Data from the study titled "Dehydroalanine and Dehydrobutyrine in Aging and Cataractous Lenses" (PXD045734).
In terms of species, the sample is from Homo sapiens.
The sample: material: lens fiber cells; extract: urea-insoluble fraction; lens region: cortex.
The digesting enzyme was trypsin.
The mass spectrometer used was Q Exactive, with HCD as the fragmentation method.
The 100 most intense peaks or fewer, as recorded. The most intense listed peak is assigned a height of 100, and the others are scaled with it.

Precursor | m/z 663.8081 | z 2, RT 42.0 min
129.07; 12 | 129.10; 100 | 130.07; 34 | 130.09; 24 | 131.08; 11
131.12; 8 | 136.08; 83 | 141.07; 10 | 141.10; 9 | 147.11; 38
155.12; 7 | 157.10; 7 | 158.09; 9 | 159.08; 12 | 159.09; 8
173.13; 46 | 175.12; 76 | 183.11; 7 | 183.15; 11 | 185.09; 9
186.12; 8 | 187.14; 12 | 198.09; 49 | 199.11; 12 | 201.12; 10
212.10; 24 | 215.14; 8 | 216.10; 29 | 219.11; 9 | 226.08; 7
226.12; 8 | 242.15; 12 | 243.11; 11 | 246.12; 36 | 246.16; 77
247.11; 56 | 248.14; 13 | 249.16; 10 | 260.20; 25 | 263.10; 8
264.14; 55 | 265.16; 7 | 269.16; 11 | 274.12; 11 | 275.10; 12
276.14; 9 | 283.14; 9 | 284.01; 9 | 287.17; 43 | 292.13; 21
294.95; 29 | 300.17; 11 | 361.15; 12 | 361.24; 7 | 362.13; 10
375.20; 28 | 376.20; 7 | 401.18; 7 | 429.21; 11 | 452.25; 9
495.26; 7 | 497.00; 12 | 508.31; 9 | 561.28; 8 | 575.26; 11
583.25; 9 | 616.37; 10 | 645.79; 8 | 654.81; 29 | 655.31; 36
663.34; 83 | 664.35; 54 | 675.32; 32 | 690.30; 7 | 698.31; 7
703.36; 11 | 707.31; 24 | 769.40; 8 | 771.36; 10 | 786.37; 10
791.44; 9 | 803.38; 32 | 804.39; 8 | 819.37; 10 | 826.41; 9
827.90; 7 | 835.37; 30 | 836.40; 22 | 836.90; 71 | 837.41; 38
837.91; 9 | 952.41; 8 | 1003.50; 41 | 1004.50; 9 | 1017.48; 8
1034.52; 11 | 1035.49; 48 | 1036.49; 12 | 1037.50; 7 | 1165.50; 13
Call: QYSLQNW[Dioxidation]EAR
Posterior probability: 0.70
Could also be: none close
Annotation: 136.08 [Imm-Y] | 158.09 [y1-NH3] | 159.09 [Imm-W] | 175.12 [y1] | 246.16 [y2] | 264.14 [a2] | 274.12 [b2-H2O] | 275.10 [b2-NH3] | 292.13 [b2] | 361.15 [b3-H2O] | 362.13 [b3-NH3] | 375.20 [y3] | 376.20 [y3 13C] | 575.26 [y4-H2O] | 654.81 [precursor-H2O^2+] | 655.31 [precursor-H2O^2+ 13C] | 707.31 [y5] | 835.37 [y6] | 1017.48 [y8-H2O] | 1035.49 [y8] | 1036.49 [y8 13C]